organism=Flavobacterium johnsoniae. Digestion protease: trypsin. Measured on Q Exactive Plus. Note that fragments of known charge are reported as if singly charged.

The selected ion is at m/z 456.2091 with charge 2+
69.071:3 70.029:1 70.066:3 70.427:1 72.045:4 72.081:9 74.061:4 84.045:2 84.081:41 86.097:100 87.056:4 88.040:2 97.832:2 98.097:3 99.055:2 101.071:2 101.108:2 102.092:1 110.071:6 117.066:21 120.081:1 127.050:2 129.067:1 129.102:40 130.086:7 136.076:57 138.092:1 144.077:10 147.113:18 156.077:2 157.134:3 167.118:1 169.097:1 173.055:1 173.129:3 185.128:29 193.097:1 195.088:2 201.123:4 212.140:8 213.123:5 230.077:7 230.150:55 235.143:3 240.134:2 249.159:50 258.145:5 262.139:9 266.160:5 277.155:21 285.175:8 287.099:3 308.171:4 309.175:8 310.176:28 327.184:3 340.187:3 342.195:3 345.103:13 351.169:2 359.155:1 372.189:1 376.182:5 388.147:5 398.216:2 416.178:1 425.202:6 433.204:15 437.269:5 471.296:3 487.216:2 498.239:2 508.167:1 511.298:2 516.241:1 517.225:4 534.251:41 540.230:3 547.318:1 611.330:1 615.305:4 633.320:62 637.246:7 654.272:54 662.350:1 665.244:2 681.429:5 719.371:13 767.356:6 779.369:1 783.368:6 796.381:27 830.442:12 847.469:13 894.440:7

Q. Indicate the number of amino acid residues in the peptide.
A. Length: 7 residues.

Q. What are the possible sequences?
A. (cam)-SINDDYK (85%); else none of these (15%)

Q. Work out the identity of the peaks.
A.
m/z 84.081: immonium K-NH3
m/z 86.097: immonium L/I
m/z 87.056: immonium N
m/z 88.040: immonium D
m/z 101.108: immonium K
m/z 117.066: a1
m/z 129.102: y1-H2O
m/z 130.086: y1-NH3
m/z 136.076: immonium Y
m/z 147.113: y1
m/z 230.150: a2
m/z 240.134: b2-H2O
m/z 258.145: b2
m/z 310.176: y2
m/z 345.103: int. NDD
m/z 372.189: b3
m/z 425.202: y3
m/z 487.216: b4
m/z 508.167: int. NDDY
m/z 540.230: y4
m/z 637.246: y5-NH3
m/z 654.272: y5
m/z 767.356: y6

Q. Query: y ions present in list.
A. y1, y2, y3, y4, y5 and y6.